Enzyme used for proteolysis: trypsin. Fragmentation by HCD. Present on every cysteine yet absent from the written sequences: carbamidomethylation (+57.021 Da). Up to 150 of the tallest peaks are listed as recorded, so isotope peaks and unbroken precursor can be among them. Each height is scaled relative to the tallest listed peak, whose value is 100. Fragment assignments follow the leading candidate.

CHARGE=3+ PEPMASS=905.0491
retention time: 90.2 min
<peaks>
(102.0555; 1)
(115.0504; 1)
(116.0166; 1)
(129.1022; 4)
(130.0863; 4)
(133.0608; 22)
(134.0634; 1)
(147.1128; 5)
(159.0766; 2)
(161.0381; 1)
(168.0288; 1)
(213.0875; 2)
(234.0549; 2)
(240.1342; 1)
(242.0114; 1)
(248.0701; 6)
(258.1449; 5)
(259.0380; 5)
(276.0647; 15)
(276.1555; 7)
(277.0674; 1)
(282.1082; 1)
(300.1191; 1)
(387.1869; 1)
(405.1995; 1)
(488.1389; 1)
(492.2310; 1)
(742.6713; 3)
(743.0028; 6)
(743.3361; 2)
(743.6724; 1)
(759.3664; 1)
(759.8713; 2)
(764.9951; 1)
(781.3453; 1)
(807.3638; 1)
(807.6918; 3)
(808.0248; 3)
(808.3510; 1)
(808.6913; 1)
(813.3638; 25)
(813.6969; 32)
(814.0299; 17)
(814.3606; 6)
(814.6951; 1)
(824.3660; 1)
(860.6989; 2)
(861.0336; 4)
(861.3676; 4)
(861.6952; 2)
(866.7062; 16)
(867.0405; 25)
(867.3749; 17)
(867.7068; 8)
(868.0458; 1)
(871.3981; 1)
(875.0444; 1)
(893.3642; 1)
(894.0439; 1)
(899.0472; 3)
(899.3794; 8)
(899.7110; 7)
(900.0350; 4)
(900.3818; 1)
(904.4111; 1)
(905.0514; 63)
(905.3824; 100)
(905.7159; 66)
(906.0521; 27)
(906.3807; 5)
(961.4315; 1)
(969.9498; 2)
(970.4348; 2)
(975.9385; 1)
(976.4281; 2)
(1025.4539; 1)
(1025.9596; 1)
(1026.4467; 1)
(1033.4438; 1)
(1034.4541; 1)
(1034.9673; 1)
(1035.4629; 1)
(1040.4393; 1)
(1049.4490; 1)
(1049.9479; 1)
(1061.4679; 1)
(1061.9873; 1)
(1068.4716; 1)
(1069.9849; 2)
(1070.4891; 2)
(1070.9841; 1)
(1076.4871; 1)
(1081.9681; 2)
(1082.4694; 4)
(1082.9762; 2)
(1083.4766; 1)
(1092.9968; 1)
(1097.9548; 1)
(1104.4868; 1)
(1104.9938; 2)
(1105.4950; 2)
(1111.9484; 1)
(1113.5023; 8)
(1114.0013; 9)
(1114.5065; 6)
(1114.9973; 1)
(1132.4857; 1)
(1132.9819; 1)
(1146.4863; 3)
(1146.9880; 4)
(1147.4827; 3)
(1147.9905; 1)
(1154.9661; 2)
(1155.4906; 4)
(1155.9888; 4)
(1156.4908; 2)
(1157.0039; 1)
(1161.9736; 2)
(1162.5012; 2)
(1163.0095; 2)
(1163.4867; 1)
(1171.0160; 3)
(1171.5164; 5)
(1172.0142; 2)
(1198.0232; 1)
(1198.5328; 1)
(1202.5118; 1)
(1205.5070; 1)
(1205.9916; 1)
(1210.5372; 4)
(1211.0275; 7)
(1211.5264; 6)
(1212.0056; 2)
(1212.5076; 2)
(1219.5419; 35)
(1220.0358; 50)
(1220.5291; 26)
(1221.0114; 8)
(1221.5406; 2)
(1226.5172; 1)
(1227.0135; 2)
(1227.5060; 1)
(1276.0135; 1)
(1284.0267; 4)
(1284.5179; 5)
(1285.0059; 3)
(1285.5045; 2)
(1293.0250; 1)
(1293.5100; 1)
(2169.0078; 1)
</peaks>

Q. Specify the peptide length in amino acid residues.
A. 22 residues long.

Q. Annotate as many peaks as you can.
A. 147.1128 is y1+, 276.1555 is y2+, 405.1995 is y3+, 492.2310 is y4+, 1033.4438 is y8+, 759.3664 is y12++, 969.9498 is y15++, 1034.4541 is y16++, 1069.9849 is y17++, 1113.5023 is y18++, 1171.0160 is y19++, 1219.5419 is y20++, 813.3638 is y20+++, 866.7062 is y21+++, 276.0647 is b2+, 488.1389 is b4+, 1154.9661 is b19++, 1284.0267 is b21++, 129.1022 is y1-H2O+, 130.0863 is y1-NH3+, 258.1449 is y2-H2O+, 387.1869 is y3-H2O+, 961.4315 is y15-NH3++, 1025.4539 is y16-H2O++, 1061.4679 is y17-NH3++, 1104.4868 is y18-H2O++, 1104.9938 is y18-NH3++, 1162.5012 is y19-NH3++, 1210.5372 is y20-H2O++, 1211.0275 is y20-NH3++, 248.0701 is a2+, 899.0472 is precursor-H2O+++, 899.3794 is precursor-NH3+++, 905.0514 is precursor+++, 159.0766 is internal-SA, 213.0875 is internal-PD, 282.1082 is internal-PDS-H2O, 300.1191 is internal-PDS, 102.0555 is imm(E), 277.0674 is b2+ isotope, 759.8713 is y12++ isotope, 813.6969 is y20+++ isotope, 814.0299 is y20+++ 2nd isotope, 814.3606 is y20+++ 3rd isotope, 867.0405 is y21+++ isotope, 867.3749 is y21+++ 2nd isotope, 867.7068 is y21+++ 3rd isotope, 899.7110 is precursor-NH3+++ isotope, 905.3824 is precursor+++ isotope, 905.7159 is precursor+++ 2nd isotope, 906.0521 is precursor+++ 3rd isotope, 1025.9596 is y16-H2O++ isotope, 1070.4891 is y17++ isotope, 1070.9841 is y17++ 2nd isotope, 1105.4950 is y18-NH3++ isotope, 1114.0013 is y18++ isotope, 1114.5065 is y18++ 2nd isotope, 1163.0095 is y19-NH3++ isotope, 1171.5164 is y19++ isotope, 1172.0142 is y19++ 2nd isotope, 1211.5264 is y20-NH3++ isotope, 1220.0358 is y20++ isotope, 1220.5291 is y20++ 2nd isotope, 1284.5179 is b21++ isotope

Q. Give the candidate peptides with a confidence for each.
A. DCPDSAEEYERATRYNYTSEEK - almost certain